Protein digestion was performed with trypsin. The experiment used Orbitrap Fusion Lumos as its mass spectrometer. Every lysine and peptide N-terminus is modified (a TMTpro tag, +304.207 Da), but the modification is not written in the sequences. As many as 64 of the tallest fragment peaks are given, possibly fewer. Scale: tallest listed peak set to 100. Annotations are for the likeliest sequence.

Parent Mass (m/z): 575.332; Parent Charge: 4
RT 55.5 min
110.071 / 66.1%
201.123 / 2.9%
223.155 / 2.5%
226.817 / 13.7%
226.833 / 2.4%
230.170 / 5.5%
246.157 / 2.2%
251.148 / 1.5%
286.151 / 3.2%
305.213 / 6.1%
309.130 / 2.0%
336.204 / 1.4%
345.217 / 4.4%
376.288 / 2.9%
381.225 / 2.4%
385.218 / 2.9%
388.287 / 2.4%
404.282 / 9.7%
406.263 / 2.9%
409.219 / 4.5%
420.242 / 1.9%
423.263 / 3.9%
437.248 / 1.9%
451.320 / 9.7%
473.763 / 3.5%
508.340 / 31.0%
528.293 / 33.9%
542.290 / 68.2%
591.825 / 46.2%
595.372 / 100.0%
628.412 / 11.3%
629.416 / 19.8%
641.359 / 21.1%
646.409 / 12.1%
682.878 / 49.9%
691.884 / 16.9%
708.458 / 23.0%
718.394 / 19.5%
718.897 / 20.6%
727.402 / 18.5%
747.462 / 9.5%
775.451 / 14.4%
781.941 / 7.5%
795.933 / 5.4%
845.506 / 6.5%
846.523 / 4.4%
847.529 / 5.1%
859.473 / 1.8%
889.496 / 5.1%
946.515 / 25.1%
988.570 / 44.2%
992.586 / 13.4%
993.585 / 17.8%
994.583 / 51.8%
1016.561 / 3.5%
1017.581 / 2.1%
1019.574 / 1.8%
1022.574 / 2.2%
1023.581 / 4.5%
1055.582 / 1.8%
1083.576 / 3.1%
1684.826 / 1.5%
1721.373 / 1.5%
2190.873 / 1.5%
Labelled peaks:
- 451.320: y1+ +K
- 508.340: y2+ +G
- 595.372: y3+ +S
- 708.458: y4+ +I
- 423.263: y5++ +H
- 404.282: b1+ +V
- 646.409: b3+ +EL
- 775.451: b4+ +E
- 889.496: b5+ +N
- 946.515: b6+ +G
- 1083.576: b7+ +H
- 542.290: b7++
- 591.825: b8++ +V
- 641.359: b9++ +V
- 691.884: b10++ +T
- 727.402: b11++ +A
- 795.933: b12++ +H
- 246.157: y2-NH3++
- 682.878: b10-H2O++
- 718.394: b11-H2O++
- 376.288: a1+
- 747.462: a4+
- 1055.582: a7+
- 201.123: internal VT
- 223.155: internal HI-CO
- 251.148: internal HI
- 309.130: internal NGH
- 336.204: internal HVV
- 409.219: internal VTAH
- 437.248: internal HVVT
- 110.071: Imm-H
- 305.213: cleaved tag
- 718.897: b11-H2O++ isotope
Match: VELENGHVVTAHISGK - 0.99
Chemical formula: C89[13C]14H170N24[15N]4O30
Calculated monoisotopic mass: 2297.2989 Da
Bond coverage: 14 of 15
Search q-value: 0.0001
Observed mass: 2297.299 Da
Residues whose order the peaks leave open: E2-L3